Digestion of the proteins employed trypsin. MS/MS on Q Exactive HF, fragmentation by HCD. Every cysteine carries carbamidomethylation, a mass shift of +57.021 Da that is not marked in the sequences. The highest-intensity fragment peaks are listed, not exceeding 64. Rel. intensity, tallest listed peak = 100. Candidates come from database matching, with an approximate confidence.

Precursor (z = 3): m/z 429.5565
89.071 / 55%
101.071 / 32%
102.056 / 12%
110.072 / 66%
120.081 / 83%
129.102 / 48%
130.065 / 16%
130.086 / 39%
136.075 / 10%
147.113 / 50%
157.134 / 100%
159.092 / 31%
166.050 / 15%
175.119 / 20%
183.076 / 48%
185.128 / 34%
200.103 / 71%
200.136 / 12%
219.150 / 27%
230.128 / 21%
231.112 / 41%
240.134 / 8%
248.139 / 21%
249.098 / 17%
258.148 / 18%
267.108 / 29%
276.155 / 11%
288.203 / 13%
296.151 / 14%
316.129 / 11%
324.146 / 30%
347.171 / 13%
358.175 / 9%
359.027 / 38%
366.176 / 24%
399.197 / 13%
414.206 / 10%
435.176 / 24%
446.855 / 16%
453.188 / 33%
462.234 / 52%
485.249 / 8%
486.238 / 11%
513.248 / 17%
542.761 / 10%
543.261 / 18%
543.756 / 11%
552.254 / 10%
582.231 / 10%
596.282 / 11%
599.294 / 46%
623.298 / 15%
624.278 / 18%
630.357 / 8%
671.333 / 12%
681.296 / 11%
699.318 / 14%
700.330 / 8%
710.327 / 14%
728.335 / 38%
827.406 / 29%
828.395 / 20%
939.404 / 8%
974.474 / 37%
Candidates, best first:
#1 LAQFVEHWEK, confident, 99%
Modified residues: none
Calculated monoisotopic mass: 1285.6455 Da
Share of listed intensity explained: 67%
Cleavages seen: 8 of 9
Peak identities: imm(Q) at 101.071, imm(E) at 102.056, imm(H) at 110.072, imm(F) at 120.081, y1-H2O at 129.102, y1-NH3 at 130.086, y1 at 147.113, a2 at 157.134, imm(W) at 159.092, b2 at 185.128, int(AQ) at 200.103, int(EH-H2O) at 249.098, y2-H2O at 258.148, int(EH) at 267.108, y2 at 276.155, int(HW-CO) at 296.151, int(WE) at 316.129, int(HW) at 324.146, int(AQF) at 347.171, int(VEH) at 366.176, y6++ at 414.206, int(EHW-H2O) at 435.176, int(EHW) at 453.188, y3 at 462.234, int(FVEH) at 513.248, y8-H2O++ at 542.761, y8-NH3++ at 543.261, int(VEHW) at 552.254, int(EHWE) at 582.231, y4 at 599.294, y5-H2O at 710.327, y5 at 728.335, y6 at 827.406, y7 at 974.474